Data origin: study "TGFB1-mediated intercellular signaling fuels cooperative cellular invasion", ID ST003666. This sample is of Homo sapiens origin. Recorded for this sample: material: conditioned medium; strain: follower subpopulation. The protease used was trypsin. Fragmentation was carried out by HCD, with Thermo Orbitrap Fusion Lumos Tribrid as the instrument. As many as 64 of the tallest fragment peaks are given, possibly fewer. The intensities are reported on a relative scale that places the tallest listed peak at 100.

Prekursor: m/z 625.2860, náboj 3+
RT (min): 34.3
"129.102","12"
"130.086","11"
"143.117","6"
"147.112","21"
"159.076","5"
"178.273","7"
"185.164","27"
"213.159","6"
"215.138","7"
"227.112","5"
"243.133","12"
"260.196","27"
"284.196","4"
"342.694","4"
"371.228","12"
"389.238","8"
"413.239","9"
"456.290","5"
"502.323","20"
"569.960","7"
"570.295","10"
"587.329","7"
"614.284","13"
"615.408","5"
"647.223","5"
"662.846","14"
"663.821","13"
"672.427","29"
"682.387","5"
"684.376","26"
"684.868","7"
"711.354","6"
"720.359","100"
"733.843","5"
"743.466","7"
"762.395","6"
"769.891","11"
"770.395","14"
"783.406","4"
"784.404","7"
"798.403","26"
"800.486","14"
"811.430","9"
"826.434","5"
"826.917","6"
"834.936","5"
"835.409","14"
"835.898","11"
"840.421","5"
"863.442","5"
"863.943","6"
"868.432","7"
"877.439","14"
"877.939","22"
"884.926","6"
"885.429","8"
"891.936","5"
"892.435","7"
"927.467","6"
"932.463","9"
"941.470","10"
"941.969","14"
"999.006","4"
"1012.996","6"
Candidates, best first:
1. HSDFC(+57.02)LGC(+57.02)AAAPPAPFR (confidence 55%)
Measured neutral mass: 1872.836 Da
Ion assignments: y6^2 = 342.694; y5-17 = 570.295; y5 = 587.329; b5 = 647.223; y6 = 684.376